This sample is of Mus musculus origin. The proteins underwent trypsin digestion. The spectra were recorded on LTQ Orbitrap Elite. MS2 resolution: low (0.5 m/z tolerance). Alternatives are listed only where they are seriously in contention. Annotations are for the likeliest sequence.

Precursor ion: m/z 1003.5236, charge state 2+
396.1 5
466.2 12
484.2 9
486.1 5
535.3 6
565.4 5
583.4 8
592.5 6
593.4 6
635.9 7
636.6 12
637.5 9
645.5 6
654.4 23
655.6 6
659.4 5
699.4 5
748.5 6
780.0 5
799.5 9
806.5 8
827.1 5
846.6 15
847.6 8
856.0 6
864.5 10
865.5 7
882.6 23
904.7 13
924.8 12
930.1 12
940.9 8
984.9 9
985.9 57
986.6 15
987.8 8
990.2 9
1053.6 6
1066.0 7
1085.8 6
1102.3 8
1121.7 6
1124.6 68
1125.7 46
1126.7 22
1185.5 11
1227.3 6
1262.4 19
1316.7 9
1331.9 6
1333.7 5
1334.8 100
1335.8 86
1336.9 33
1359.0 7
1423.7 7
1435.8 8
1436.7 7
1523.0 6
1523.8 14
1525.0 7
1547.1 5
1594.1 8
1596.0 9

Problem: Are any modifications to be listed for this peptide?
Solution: Yes, record a heavy SILAC label on K19.

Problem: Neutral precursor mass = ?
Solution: Taking the proton mass 1.00728 off the m/z and then multiplying by 2 gives 2005.033 Da.

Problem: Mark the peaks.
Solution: 583.4 -> y5; 799.5 -> y7 +SE; 1124.6 -> y10 +PPM; 1334.8 -> y12 +PI; 1435.8 -> y13 +T; 904.7 -> y17++; 484.2 -> b5; 882.6 -> b9; 1423.7 -> b14; 565.4 -> y5-H2O; 1316.7 -> y12-H2O; 466.2 -> b5-H2O; 654.4 -> b7-H2O; 864.5 -> b9-H2O; 1125.7 -> y10 iso1; 1335.8 -> y12 iso1; 1436.7 -> y13 iso1

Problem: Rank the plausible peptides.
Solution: TPTLASTPIPPMSEAPYPK(+8) (0.99)

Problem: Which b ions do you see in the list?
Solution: b5, b9 and b14.

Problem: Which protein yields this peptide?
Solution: Nestin (Nes, Q6P5H2), residues 383 to 401.